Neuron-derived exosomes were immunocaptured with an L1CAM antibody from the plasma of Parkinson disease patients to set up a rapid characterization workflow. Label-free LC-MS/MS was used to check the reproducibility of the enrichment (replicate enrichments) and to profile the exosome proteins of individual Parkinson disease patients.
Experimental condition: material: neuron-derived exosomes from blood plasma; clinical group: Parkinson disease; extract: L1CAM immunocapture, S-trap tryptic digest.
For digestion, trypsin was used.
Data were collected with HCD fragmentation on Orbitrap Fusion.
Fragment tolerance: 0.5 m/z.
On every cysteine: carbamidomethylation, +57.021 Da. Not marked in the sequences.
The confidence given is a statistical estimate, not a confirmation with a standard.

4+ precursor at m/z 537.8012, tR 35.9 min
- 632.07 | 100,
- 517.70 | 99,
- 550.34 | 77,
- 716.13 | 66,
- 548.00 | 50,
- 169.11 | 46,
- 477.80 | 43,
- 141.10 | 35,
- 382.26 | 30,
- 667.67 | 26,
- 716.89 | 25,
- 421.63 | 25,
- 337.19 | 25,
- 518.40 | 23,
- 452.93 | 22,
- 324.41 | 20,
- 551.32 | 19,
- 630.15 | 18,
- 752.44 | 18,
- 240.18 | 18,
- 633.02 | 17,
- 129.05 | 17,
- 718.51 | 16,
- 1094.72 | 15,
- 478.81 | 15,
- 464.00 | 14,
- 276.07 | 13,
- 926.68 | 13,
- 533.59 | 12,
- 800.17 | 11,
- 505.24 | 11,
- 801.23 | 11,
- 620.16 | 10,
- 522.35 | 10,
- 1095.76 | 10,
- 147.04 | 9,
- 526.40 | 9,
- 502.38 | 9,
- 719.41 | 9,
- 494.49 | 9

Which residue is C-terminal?
K = lysine.

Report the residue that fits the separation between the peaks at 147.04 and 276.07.
Taking the difference yields 129.03, in agreement with glutamate (E), residue mass 129.04.

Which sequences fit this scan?
AAAPAPAPAPAPAPAPAKPKEEK 99%

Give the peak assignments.
129.05 y1-H2O | 147.04 y1 | 276.07 y2 | 324.41 b8++ | 382.26 b5 | 421.63 y12+++ | 464.00 y8++ | 477.80 y14+++ | 522.35 a7 | 548.00 y10++ | 550.34 b7 | 551.32 b7 iso1 | 630.15 y5 | 632.07 y12++ | 667.67 y13++ | 716.13 y14++ | 718.51 b9 | 719.41 b9 iso1 | 926.68 y8 | 1094.72 y10 | 1095.76 y10 iso1

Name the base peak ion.
For m/z 632.07, the assignment is y12++: the last 12 residues (PAPAPAKPKEEK), charge 2+.

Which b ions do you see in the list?
b5, b7, b8 and b9.